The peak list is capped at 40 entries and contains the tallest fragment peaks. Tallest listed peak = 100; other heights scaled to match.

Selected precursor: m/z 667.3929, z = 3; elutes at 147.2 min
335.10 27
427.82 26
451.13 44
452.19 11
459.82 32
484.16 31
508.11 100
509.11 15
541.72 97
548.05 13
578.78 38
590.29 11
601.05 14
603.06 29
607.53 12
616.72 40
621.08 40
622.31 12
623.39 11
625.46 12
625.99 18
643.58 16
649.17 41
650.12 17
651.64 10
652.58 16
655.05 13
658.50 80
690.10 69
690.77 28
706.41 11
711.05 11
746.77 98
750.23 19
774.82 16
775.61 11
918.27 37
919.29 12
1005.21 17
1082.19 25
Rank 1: [+304.2071]-IAHIDIDPAEIGK[+304.2071] 99%
Modifications: a TMTpro tag on the N-terminus and a TMTpro tag on K13
Error: -1.5 ppm
Cleavages seen: 8 of 12
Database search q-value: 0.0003
What each peak is: b(5)++ (427.82), y(1)+ (451.13), y(1)+ iso1 (452.19), y(6)++ (459.82), b(6)++ (484.16), y(2)+ (508.11), y(2)+ iso1 (509.11), b(7)++ (541.72), b(8)++ (590.29), b(9)-H2O++ (616.72), y(3)+ (621.08), b(9)++ (625.46), b(10)++ (690.10), b(11)++ (746.77), y(4)+ (750.23), y(6)+ (918.27), y(6)+ iso1 (919.29), b(7)+ (1082.19)

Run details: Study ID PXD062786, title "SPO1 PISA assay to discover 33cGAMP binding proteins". The biological material was derived from Bacillus phage SPO1. Sample details: material: phage-infected cell lysate; extract: soluble protein after heat treatment (PISA); multiplexed conditions: buffer control, 3′3′-cGAMP 200 µM, 3′3′-cGG 200 µM; heat gradient 48–58 °C. The enzyme used for digestion was trypsin. Data were collected with CID fragmentation on Orbitrap Eclipse. MS2 resolution: low (0.5 m/z tolerance).